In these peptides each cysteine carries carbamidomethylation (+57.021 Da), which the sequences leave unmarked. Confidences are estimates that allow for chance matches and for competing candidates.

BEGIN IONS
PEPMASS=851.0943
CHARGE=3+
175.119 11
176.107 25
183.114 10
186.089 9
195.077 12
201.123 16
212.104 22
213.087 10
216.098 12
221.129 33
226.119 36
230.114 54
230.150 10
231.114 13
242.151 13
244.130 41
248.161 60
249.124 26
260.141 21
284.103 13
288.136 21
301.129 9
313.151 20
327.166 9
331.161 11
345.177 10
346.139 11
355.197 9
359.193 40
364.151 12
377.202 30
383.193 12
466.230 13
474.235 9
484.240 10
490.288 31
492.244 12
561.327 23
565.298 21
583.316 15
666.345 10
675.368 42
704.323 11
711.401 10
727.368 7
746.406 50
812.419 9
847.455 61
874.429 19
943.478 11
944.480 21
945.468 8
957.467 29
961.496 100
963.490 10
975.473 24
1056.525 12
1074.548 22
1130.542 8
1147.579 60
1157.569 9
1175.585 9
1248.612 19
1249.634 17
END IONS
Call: FTDKPN[Deamidated]GLTVTQTWNTANALETK 95%
Molecular formula: C112H175N29O39
Calculated monoisotopic mass: 2550.2602 Da
Intensity explained: 82%
Bonds covered: 18 of 22
Order taken from the database: F1-T2, P5-N6, G7-L8, T22-K23
Matched peaks:
- 961.496: y9
- 847.455: y8
- 248.161: y2
- 1147.579: y10
- 230.114: internal TQ
- 746.406: y7
- 675.368: y6
- 244.130: internal DK
- 359.193: y3-H2O
- 221.129: a2
- 490.288: y4
- 377.202: y3
- 957.467: b9-H2O
- 249.124: b2
- 975.473: b9
- 561.327: y5
- 212.104: internal TQ-H2O
- 1074.548: b10
- 288.136: internal TW
- 260.141: internal TW-CO
- 944.480: y9-NH3
- 313.151: internal TQT-H2O
- 1248.612: y11
- 874.429: b8
- 201.123: internal TV
- 231.114: b2-H2O
- 492.244: b4
- 216.098: internal NT
- 383.193: internal PN[Deamidated]GL
- 1056.525: b10-H2O
- 364.151: b3
- 704.323: b6
- 346.139: b3-H2O
- 331.161: internal TQT
- 943.478: y9-H2O
- 213.087: internal PN[Deamidated]
- 484.240: internal PN[Deamidated]GLT
- 230.150: y2-H2O
- 183.114: internal TV-H2O
- 345.177: internal TDK
- 301.129: internal WN
- 327.166: internal TDK-H2O
- 186.089: internal AN
- 474.235: b4-H2O
- 1175.585: b11
- 1157.569: b11-H2O
- 1130.542: y10-NH3

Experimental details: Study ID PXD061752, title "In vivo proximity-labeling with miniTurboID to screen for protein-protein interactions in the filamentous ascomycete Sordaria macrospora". Material from Sordaria macrospora was analysed. Recorded for this sample: material: mycelium, biotin affinity-enriched proteins; medium: Biomalt maize medium. Cleavage enzyme: trypsin. Spectra from Q Exactive HF. The peak lists were processed by MaxQuant, which moves fragments of known charge to their 1+ m/z.